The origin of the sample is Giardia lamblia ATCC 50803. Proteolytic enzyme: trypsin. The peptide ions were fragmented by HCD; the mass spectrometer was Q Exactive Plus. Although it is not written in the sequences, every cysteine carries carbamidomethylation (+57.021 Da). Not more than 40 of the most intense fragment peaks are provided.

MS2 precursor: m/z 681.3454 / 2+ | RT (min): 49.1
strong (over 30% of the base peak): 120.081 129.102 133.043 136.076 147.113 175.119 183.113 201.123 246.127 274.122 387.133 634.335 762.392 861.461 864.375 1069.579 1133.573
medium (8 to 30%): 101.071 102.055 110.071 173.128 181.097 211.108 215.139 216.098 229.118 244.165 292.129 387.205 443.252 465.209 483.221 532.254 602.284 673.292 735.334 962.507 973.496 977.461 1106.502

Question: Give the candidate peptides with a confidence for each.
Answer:
1) EVGNTVQNMTLR, 0.99

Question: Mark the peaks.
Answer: 101.071 is imm Q, 102.055 is a1, 175.119 is y1, 201.123 is a2, 211.108 is b2-H2O, 229.118 is b2, 483.221 is b5-H2O, 634.335 is y5, 762.392 is y6, 861.461 is y7, 962.507 is y8, 1133.573 is y10
Looks chimeric with: CPEIEDICAEK (2+), giving 147.113 is y1, 387.133 is b3, 735.334 is y6, 864.375 is y7, 977.461 is y8, 1106.502 is y9